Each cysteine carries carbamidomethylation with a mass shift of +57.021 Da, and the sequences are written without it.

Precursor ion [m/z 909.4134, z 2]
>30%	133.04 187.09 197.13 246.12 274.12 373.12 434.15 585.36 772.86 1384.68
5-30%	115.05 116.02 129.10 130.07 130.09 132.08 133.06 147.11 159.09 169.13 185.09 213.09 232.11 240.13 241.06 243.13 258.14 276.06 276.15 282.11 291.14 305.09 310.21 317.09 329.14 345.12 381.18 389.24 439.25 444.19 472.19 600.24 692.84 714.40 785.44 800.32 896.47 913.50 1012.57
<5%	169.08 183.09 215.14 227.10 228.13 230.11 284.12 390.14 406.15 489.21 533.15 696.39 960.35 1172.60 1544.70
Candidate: SWCPDCVQAEPVIEK
P(correct): 99%
Modified residues: only the fixed ones; Explained intensity: 78%; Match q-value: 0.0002; Precursor neutral mass: 1816.812 Da
Explained peaks: 129.10 (y1-H2O); 130.09 (y1-NH3); 133.04 (immonium C(cam)); 147.11 (y1); 159.09 (immonium W); 169.13 (int. PV-CO); 185.09 (int. PD-CO); 197.13 (int. PV); 213.09 (int. PD); 215.14 (int. IE-CO); 227.10 (int. EP); 228.13 (int. VQ); 243.13 (int. IE); 246.12 (a2); 258.14 (y2-H2O); 274.12 (b2); 276.06 (int. DC); 276.15 (y2); 310.21 (int. PVI); 329.14 (int. QAE); 373.12 (int. CPD); 389.24 (y3); 406.15 (a3); 434.15 (b3); 439.25 (int. EPVI); 472.19 (int. PDCV); 533.15 (int. CPDC); 585.36 (y5); 600.24 (int. PDCVQ); 692.84 (y12 2+); 696.39 (y6-H2O); 714.40 (y6); 772.86 (y13 2+); 785.44 (y7); 896.47 (y8-NH3); 913.50 (y8); 1012.57 (y9); 1172.60 (y10); 1384.68 (y12); 1544.70 (y13)

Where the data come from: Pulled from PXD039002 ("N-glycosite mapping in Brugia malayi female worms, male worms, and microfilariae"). The origin of the sample is Brugia malayi. The sample: material: microfilariae; time: microfilariae; treatment: PNGase F deglycosylation in 18O water; extract: total tryptic peptides (no enrichment). The sample was digested using trypsin. Peptides were fragmented with HCD and the spectra were recorded on Q Exactive.